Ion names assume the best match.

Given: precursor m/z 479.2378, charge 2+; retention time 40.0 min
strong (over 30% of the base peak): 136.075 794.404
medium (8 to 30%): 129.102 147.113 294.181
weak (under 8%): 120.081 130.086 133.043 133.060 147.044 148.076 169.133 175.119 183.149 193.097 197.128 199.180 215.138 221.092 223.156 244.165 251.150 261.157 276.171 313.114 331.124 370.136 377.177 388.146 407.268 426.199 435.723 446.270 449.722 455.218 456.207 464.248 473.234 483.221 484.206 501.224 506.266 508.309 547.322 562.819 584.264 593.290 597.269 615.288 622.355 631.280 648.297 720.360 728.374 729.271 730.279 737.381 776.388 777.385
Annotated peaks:
147.11 → y1 +K
294.18 → y2 +F
407.27 → y3 +L
508.31 → y4 +T
622.36 → y5 +N
737.38 → y6 +D
794.40 → y7 +G
221.09 → b2 +YG
129.10 → y1-18
130.09 → y1-17
276.17 → y2-18
720.36 → y6-17
776.39 → y7-18
777.39 → y7-17
193.10 → a2
197.13 → int. TL-18
215.14 → int. TL
313.11 → int. DNT-18
331.12 → int. DNT
388.15 → int. GDNT
120.08 → imm. F
136.08 → imm. Y
Peptide call: YGDNTLFK (99%)
Calculated monoisotopic mass: 956.4603 Da; Intensity explained: 76%; Cleavages seen: 7 of 7; Neutral mass: 956.461 Da
Probably co-isolated: AAAHYTLIEGYPK, 3+, precursor 478.59. Ions: y2 244.17, y4 464.25, y5 593.29, b6 615.29, b7 728.37

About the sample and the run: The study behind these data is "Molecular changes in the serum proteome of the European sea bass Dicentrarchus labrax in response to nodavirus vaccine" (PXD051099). The sample was taken from Dicentrarchus labrax. The sample: material: blood serum. Digestion of the proteins employed trypsin. Spectra were acquired on Orbitrap Exploris 480.